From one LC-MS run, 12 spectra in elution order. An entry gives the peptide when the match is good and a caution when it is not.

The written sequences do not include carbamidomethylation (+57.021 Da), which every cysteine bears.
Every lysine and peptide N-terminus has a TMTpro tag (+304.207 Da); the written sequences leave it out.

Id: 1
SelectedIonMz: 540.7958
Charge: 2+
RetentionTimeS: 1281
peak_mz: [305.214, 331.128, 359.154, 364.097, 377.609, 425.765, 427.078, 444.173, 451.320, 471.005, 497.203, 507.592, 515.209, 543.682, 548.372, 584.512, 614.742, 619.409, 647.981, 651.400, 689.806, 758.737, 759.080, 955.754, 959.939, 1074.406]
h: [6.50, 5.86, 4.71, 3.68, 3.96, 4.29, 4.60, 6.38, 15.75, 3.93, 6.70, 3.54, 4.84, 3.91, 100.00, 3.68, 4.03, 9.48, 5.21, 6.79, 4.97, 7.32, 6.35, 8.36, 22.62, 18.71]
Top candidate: none found

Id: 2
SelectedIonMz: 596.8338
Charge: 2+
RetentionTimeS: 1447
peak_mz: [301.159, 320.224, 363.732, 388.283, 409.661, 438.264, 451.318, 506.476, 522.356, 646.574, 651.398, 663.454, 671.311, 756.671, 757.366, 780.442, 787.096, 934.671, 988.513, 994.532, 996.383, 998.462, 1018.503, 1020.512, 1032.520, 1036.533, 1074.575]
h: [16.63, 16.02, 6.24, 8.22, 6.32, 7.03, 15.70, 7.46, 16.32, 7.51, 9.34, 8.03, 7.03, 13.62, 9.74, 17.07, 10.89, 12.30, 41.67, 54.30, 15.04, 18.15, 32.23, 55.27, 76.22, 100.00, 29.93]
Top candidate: unknown

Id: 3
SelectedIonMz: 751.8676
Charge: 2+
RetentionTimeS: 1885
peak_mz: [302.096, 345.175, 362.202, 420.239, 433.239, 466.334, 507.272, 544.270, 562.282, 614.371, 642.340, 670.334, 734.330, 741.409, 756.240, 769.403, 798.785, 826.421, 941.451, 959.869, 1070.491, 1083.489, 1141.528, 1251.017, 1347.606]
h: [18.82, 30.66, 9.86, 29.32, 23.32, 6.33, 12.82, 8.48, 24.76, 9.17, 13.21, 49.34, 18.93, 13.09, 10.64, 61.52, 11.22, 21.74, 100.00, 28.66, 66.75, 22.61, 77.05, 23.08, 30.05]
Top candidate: no confident match

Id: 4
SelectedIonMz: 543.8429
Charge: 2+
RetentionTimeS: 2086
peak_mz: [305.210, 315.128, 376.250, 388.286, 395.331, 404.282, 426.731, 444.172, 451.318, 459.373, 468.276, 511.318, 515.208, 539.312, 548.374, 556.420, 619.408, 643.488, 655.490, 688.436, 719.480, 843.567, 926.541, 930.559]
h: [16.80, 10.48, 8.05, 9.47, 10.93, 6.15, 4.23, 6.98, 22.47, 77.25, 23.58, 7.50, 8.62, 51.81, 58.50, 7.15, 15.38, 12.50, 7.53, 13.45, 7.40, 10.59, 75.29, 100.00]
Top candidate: unassigned

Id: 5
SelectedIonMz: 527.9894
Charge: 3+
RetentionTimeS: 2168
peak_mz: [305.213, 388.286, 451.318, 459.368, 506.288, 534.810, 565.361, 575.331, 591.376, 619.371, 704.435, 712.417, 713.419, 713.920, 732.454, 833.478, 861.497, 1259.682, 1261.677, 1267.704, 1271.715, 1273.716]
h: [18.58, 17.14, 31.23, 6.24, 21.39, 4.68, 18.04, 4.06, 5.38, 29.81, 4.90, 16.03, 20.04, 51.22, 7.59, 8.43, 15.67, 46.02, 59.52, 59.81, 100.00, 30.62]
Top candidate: SNILERNK
Chance of being right: 95%
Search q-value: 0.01
Peak identities:
305.213 whole tag
451.318 y1
506.288 b2
565.361 y2
591.376 a3
619.371 b3
704.435 y3-NH3
732.454 b4
833.478 y4-NH3
861.497 b5

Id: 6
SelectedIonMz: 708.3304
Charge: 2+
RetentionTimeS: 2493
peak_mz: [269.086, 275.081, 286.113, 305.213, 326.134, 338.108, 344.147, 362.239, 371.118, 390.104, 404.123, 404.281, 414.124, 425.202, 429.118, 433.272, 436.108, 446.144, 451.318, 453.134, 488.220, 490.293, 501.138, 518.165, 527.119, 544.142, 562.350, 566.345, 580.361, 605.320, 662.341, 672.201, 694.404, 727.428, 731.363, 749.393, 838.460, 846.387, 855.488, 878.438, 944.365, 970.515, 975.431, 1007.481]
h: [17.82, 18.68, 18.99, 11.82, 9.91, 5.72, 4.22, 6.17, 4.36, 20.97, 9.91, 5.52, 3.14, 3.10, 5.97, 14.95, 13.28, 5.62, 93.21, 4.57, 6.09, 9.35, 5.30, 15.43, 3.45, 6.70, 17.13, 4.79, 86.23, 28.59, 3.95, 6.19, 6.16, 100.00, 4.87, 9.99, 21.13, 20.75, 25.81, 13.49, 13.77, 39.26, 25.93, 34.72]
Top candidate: none found

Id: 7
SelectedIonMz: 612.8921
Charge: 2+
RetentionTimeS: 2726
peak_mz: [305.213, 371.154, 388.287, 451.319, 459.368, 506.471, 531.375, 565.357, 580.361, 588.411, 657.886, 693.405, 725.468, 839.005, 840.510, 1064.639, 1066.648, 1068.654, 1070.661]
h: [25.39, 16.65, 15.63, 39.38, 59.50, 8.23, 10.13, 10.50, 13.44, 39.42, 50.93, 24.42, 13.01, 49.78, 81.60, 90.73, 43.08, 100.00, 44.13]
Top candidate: no peptide assigned

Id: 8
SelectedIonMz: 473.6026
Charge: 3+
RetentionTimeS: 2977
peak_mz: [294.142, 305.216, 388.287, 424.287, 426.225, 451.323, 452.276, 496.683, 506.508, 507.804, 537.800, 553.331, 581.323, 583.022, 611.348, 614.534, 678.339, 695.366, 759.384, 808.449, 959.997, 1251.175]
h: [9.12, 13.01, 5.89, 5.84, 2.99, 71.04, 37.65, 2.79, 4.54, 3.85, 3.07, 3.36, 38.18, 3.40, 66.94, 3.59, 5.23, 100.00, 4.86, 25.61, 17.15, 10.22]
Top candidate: no reliable match

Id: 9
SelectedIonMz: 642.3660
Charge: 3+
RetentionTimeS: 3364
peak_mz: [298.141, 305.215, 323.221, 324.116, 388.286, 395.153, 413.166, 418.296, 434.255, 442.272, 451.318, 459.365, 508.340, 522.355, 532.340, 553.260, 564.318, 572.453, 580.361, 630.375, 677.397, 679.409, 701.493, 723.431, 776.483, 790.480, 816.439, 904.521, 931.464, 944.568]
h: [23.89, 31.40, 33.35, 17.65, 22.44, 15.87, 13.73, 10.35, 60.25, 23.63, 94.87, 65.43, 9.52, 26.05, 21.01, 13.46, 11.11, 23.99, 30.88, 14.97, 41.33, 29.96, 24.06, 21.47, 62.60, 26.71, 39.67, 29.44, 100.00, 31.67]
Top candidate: no reliable match

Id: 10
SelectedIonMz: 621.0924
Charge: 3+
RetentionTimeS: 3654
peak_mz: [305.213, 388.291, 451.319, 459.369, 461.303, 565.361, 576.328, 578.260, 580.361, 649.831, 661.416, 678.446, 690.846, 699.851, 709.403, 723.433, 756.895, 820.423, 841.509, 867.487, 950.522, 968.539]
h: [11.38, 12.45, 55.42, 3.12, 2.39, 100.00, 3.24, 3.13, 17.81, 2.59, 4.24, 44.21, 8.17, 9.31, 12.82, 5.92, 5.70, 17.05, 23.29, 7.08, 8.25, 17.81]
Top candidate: no peptide assigned

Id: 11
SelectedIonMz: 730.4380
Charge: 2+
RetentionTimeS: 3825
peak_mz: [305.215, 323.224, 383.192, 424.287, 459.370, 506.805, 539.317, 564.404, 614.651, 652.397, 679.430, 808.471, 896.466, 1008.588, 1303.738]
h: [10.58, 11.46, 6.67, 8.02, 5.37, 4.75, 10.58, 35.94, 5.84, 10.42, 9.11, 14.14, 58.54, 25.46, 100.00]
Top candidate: FSIEDLK
Chance of being right: 80%
Also possible: YAIEDLK [10%]
Peak identities, taking the likeliest candidate:
305.215 whole tag
424.287 a1
539.317 b2
564.404 y2
652.397 b3
679.430 y3
808.471 y4
896.466 b5
1008.588 y6

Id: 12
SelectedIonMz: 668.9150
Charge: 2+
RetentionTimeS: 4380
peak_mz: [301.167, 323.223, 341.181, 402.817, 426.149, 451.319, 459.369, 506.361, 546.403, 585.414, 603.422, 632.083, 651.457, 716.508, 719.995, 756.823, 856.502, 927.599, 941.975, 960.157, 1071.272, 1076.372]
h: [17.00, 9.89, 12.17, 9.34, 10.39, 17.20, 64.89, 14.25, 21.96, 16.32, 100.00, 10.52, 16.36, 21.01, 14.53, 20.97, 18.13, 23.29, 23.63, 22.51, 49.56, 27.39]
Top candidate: unassigned

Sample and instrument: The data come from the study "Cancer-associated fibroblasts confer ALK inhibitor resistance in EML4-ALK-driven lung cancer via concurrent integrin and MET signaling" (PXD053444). Sample organism: Homo sapiens. The study asks how cancer-associated fibroblasts make EML4-ALK-driven non-small cell lung cancer cells resistant to ALK kinase inhibitors. Cell-type-specific labelling with amino acid precursors (CTAP) was combined with TMTpro 16-plex expression proteomics to compare cancer cells in monoculture and in coculture with fibroblasts, treated with vehicle (DMSO) or an ALK inhibitor, with 4 replicates each. All runs here are high-pH fractions of one multiplexed pool. Recorded for this sample: run type: fraction series; extract: whole proteome (no phospho-enrichment); tmt channels: vehicle (DMSO) or ALK inhibitor (AL1), monoculture or coculture with fibroblasts, 4 replicates each; fraction: 19. Protease: trypsin. The instrument was Q Exactive.